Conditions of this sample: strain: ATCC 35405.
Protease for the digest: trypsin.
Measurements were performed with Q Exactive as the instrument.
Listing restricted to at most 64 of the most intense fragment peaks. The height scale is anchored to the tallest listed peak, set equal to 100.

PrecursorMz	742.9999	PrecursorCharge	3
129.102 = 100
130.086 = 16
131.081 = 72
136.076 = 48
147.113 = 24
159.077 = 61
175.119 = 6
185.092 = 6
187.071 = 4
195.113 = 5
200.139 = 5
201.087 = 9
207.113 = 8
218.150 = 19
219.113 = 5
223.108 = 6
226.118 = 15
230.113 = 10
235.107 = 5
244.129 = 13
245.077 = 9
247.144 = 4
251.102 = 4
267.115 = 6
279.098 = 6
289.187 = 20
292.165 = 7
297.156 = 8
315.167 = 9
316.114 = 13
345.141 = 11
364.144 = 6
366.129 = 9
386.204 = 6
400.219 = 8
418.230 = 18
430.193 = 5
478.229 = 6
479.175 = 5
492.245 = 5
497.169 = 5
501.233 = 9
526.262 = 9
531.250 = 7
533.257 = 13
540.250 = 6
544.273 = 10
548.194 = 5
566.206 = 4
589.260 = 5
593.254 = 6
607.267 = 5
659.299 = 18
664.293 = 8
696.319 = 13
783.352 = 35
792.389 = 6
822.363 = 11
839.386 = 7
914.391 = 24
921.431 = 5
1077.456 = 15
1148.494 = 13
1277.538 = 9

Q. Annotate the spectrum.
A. 147.113 [y1] | 218.150 [y2] | 289.187 [y3] | 418.230 [y4] | 533.257 [y5] | 696.319 [y6] | 783.352 [y7] | 914.391 [y8] | 1077.456 [y9] | 1148.494 [y10] | 1277.538 [y11] | 159.077 [b2] | 230.113 [b3] | 345.141 [b4] | 544.273 [b6] | 659.299 [b7] | 822.363 [b8] | 540.250 [b10(2+)] | 129.102 [y1-18] | 130.086 [y1-17] | 200.139 [y2-18] | 400.219 [y4-18] | 526.262 [b6-18] | 531.250 [b10-18(2+)] | 131.081 [a2] | 187.071 [internal AD] | 201.087 [internal EA] | 207.113 [internal AY-28] | 223.108 [internal SY-28] | 235.107 [internal AY] | 244.129 [internal DK] | 245.077 [internal DE] | 251.102 [internal SY] | 279.098 [internal DY] | 292.165 [internal YK] | 315.167 [internal ADK] | 316.114 [internal DEA] | 366.129 [internal SYD] | 386.204 [internal AADK] | 430.193 [internal DKAD] | 478.229 [internal KADY] | 479.175 [internal YDEA] | 492.245 [internal YKEA] | 497.169 [internal MSYD] | 136.076 [imm. Y]

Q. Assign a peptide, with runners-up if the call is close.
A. {"SAADKADYKEAYMSYDEAAK": "almost certain, 99%"}

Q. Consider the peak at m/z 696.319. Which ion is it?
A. The peak at m/z 696.319 comes from y6, that is, the last 6 residues (YDEAAK), charge 1+.

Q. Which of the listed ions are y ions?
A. y1, y2, y3, y4, y5, y6, y7, y8, y9, y10 and y11.

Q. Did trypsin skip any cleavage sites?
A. Missed after K5 and K9; count 2.

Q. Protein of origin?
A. Treponemal membrane protein, putative (TDE_2432, Q73JI6), residues 244 to 263.